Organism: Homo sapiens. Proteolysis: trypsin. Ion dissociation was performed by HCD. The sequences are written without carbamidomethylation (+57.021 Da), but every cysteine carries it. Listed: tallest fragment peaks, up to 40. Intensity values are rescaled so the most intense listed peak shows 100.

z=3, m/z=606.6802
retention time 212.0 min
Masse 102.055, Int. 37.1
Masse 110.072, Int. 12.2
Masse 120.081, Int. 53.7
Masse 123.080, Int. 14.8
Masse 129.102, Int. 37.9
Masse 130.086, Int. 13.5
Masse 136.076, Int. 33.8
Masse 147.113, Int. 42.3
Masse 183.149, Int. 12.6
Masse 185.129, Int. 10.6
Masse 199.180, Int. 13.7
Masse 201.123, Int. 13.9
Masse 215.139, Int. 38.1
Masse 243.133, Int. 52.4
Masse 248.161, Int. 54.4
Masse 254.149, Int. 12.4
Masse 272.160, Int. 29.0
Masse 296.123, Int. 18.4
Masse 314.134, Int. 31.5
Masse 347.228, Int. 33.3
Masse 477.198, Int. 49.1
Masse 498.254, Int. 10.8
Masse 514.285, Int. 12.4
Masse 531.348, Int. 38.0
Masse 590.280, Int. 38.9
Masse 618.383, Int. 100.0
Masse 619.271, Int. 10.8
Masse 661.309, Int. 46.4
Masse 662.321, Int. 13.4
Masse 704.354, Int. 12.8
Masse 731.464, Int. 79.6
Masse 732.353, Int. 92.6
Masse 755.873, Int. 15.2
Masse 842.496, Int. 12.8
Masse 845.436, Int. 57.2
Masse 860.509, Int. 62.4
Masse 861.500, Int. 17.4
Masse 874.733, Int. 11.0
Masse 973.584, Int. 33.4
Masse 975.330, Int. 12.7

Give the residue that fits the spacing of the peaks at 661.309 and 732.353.
Delta = 71.044; match: alanine (A) (residue mass 71.037).

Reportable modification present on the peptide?
No modifications to list.

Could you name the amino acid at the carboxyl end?
Residue: lysine (K).

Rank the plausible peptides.
PSEYIAAILELSALVTK
Reliability: 0.99

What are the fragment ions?
618.38 y6
732.35 b7
731.46 y7
860.51 y8
845.44 b8
248.16 y2
243.13 internal LE
477.20 b4
661.31 b6
147.11 y1
590.28 b5
215.14 internal LE-CO
531.35 y5
129.10 y1-H2O
102.06 imm(E)
136.08 imm(Y)
973.58 y9
347.23 y3
314.13 b3
272.16 internal LSA
296.12 b3-H2O
201.12 internal LS
130.09 y1-NH3
704.35 a7
842.50 y8-H2O
254.15 internal LSA-H2O
185.13 internal IA